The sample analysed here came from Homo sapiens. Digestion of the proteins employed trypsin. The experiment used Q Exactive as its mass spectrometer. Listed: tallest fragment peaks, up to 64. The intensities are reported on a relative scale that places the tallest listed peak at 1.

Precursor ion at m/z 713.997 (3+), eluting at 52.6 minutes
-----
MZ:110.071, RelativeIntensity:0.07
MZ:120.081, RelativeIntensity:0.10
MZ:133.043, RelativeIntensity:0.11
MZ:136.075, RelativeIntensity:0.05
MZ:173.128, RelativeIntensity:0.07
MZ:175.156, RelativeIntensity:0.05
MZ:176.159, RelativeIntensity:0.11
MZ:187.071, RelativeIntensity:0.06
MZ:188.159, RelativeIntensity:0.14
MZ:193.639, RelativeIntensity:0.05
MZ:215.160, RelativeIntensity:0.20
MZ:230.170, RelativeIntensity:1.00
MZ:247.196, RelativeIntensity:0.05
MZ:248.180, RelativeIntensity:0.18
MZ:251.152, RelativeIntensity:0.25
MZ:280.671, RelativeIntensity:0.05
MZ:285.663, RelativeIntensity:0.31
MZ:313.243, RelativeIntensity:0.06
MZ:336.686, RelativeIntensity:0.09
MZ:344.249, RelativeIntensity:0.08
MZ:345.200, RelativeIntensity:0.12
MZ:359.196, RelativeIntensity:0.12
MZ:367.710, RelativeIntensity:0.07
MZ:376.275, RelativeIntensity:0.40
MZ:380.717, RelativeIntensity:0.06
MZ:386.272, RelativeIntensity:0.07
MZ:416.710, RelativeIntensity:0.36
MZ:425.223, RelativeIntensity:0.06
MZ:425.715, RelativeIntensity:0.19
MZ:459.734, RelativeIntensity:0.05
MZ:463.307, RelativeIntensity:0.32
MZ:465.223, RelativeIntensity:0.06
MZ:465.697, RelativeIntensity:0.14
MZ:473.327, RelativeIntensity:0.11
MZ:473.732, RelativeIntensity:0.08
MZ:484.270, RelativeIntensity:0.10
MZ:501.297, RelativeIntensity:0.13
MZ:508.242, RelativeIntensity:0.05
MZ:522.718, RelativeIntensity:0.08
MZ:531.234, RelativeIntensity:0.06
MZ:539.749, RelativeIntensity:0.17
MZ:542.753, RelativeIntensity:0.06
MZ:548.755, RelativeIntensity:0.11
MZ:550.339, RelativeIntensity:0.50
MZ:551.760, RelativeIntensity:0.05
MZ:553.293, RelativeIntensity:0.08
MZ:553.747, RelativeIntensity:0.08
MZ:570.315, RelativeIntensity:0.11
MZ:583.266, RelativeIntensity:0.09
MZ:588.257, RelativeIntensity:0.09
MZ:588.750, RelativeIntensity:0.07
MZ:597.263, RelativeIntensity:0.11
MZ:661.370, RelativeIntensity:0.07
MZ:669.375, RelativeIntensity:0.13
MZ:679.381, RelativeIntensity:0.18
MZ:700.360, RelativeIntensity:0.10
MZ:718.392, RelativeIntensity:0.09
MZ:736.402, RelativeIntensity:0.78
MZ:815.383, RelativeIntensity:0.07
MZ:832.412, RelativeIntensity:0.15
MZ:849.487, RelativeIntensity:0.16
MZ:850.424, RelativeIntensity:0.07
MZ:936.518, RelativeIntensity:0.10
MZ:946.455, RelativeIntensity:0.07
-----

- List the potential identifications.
  #1 [TMT6plex]-RDS[Phospho]FDNC[Carbamidomethyl]SLGESSK[TMT6plex] (prob. 0.99)

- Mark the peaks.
  imm. F (120.081), imm. C(cam) (133.043), int GE (187.071), b1^2+ (193.639), tag ion (230.170), b2^2+ (251.152), b3-98^2+ (285.663), b4-98^2+ (359.196), y1 (376.275), b1 (386.272), b5-98^2+ (416.710), y2 (463.307), b5^2+ (465.697), b6-98^2+ (473.732), b2-17 (484.270), b2 (501.297), b6^2+ (522.718), y3 (550.339), b7-98^2+ (553.747), b3-98 (570.315), b8-98^2+ (597.263), y4-18 (661.370), y4 (679.381), y5-18 (718.392), y5 (736.402), b5-98 (832.412), y6 (849.487), y7 (936.518), b6-98 (946.455)

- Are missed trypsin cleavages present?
  1 (after R1).

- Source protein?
  Telomere-associated protein RIF1 (RIF1, Q5UIP0), residues 1686 to 1699.